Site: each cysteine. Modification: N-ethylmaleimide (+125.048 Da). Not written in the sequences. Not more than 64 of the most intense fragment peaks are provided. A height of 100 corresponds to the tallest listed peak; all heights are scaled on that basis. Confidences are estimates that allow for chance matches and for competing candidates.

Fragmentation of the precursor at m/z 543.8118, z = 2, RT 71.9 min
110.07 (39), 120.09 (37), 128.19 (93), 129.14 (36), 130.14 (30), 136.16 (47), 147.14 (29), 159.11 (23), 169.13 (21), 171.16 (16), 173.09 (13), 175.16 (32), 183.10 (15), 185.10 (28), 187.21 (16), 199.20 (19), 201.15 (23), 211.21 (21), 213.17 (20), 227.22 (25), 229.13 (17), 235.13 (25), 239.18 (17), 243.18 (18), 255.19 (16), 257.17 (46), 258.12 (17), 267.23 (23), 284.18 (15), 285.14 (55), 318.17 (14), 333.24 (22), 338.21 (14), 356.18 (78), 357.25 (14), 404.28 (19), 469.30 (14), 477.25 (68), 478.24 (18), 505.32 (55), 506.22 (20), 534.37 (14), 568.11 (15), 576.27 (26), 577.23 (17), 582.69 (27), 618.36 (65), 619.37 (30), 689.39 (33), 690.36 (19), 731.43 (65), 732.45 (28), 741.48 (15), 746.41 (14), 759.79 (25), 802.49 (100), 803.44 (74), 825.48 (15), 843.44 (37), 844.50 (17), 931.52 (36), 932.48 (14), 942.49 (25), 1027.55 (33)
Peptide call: (+42.01)-LEALITQTR
Confidence: 0.80
What each peak is: a1 at 128.19; y1 at 175.16; a2 at 257.17; b2-H2O at 267.23; b2 at 285.14; b3-H2O at 338.21; b3 at 356.18; b3 M+1 at 357.25; y3 at 404.28; b4 at 469.30; y4 at 505.32; y4 M+1 at 506.22; y5 at 618.36; y5 M+1 at 619.37; y6 at 731.43; y6 M+1 at 732.45; y7 at 802.49; y8 at 931.52; y8 M+1 at 932.48

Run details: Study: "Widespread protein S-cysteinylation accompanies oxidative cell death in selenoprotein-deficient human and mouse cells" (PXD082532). The study covers Homo sapiens and Mus musculus. Sample details: extract: in-gel tryptic digest. The digesting enzyme was trypsin. The mass spectrometer used was Orbitrap Fusion Lumos, with HCD as the fragmentation method. MS2 resolution: low (0.5 m/z tolerance).